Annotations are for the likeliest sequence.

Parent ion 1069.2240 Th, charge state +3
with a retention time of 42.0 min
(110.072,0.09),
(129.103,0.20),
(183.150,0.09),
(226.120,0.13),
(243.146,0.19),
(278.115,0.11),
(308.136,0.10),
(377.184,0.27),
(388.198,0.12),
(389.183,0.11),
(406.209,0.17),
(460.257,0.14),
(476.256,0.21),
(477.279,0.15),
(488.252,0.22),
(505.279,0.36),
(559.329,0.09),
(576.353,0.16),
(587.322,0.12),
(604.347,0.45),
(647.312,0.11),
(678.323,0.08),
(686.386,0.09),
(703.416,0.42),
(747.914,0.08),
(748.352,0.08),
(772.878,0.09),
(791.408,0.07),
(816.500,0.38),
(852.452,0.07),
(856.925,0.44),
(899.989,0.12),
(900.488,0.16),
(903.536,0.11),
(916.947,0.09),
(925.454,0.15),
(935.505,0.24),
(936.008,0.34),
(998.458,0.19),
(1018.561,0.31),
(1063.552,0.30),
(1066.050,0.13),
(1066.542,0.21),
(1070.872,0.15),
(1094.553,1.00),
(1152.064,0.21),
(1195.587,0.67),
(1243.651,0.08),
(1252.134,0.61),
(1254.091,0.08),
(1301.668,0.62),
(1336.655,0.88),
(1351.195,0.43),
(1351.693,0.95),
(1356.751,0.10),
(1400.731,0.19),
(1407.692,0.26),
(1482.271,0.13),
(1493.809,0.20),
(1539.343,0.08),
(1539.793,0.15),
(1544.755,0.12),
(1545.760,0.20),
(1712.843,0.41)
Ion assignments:
y7	647.312
y10 +SYT	998.458
y13 +PQI	1336.655
y14 +A	1407.692
y15 +H	1544.755
y15++	772.878
y17 +PA	1712.843
y17++	856.925
y18++ +H	925.454
y21++ +PAL	1066.050
y22++ +G	1094.553
y23++ +D	1152.064
y24++ +S	1195.587
y25++ +L	1252.134
y26++ +V	1301.668
y27++ +V	1351.195
y29++ +YV	1482.271
b2 +KN	243.146
b3 +Y	406.209
b4 +V	505.279
b5 +V	604.347
b6 +V	703.416
b7 +L	816.500
b8 +S	903.536
b9 +D	1018.561
b13	1356.751
b14 +H	1493.809
b17++ +PAH	899.989
b18++ +A	935.505
b27++	1400.731
y18-NH3++	916.947
b2-NH3	226.120
b3-H2O	388.198
b3-NH3	389.183
b4-NH3	488.252
b5-NH3	587.322
b6-NH3	686.386
a5	576.353
precursor-NH3+++	1063.552
int(NY)	278.115
int(NYV)	377.184
int(NYVV)	476.256
H immonium	110.072
b17++ M+1	900.488
b18++ M+1	936.008
y27++ M+1	1351.693
y15 M+1	1545.760
Suggested sequence: KNYVVVLSDGPALHPAHAPQISYTGPSSSGR
Confidence: near certain
PTMs: none
Elemental formula: C142H221N41O44
Precursor mass error: +5.8 ppm
Backbone bonds with an ion: 17 of 30
Protein: Cytoplasmic protein NCK2 (NCK2, O43639)

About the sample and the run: Origin (species): Homo sapiens. For these spectra the fragmentation method was HCD.